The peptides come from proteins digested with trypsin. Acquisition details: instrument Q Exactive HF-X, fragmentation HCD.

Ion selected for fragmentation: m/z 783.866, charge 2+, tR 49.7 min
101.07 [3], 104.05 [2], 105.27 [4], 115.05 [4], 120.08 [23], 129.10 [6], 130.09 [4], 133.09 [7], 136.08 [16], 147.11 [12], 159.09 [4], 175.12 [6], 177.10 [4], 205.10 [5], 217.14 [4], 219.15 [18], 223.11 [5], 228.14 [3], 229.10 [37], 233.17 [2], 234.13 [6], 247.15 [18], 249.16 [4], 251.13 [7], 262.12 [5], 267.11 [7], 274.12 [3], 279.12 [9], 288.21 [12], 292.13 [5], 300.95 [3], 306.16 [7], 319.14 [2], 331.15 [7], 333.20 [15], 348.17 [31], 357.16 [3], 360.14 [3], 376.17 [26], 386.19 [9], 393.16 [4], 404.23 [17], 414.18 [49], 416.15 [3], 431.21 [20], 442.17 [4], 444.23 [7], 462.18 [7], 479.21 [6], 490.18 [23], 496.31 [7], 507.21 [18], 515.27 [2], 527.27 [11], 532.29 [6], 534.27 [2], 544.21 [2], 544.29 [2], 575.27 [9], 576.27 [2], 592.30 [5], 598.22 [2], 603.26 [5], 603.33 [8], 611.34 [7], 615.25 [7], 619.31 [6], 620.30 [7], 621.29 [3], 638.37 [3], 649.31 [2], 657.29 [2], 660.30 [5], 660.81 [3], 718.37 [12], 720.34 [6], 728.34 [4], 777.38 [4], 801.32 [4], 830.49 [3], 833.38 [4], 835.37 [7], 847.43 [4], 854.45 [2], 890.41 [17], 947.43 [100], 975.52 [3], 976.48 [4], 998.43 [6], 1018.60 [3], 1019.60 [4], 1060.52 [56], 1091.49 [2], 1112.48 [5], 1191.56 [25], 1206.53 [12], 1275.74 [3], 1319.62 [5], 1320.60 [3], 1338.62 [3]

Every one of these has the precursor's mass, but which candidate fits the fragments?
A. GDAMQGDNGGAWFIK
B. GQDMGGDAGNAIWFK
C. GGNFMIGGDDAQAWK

GGNFMIGGDDAQAWK, listed as C. Matched b and y ions by option: 1 for A, 1 for B and 16 for C.

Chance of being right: 99%
Marked peaks:
ion	m/z
y9	947.43
y10	1060.52
b3	229.10
a4	348.17
b4	376.17
y11	1191.56
imm. F	120.08
b5-NH3	490.18
b5	507.21
y3	404.23
y8	890.41
y2	333.20
y1	147.11
y6	718.37
int(QAW)	386.19
int(FM)	279.12
y5	603.33
int(FM-CO)	251.13
b6	620.30
y1-H2O	129.10
a5	479.21
int(NF-CO)	234.13
y4	532.29
a6	592.30
int(NF)	262.12
b2	115.05
y1-NH3	130.09
int(NFM)	393.16
y7	833.38
imm. W	159.09
int(IGG)	228.14
y12-H2O²⁺	660.81
y12	1338.62
imm. Q	101.07
int(GNF)	319.14
y4-NH3	515.27
imm. M	104.05